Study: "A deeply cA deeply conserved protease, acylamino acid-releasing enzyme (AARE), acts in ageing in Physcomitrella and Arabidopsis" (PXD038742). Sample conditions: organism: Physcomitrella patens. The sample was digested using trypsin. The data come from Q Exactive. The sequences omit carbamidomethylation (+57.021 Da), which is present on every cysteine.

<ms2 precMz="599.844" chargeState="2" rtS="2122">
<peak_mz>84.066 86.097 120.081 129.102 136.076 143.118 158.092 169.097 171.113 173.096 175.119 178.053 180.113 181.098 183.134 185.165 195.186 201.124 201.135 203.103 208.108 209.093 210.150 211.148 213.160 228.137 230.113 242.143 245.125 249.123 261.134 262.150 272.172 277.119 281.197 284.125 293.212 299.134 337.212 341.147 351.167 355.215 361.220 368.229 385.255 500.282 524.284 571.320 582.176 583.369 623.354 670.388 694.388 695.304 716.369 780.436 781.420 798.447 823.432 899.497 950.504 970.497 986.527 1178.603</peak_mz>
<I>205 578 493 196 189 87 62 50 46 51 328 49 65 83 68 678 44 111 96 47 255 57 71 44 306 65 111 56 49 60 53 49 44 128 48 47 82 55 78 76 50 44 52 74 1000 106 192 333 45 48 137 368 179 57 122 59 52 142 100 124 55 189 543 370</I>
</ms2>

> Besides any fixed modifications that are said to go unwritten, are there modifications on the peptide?
None.

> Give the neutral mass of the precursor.
From (m/z − 1.00728) × 2 we get 1197.673 Da.

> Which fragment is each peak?
ion	m/z
y1	175.12
y3	385.26
y4	500.28
y5	571.32
y6	670.39
y7	798.45
y8	899.50
y9	986.53
b2	213.16
y1-NH3	158.09
y3-NH3	368.23
y7-H2O	780.44
y7-NH3	781.42
a2	185.17
int. VA-CO	143.12
int. VA	171.11
int. LS	201.12
int. TQ	230.11
int. ADP	284.13
L/I immonium	86.10

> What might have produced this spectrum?
VLSTQVADPLR
ID confidence: 99%
Another precursor seems to contribute: QPFEAVYVSR [z=2] - y2 262.15, y3 361.22, y4 524.28, y5 623.35, y6 694.39, y7 823.43, y8 970.50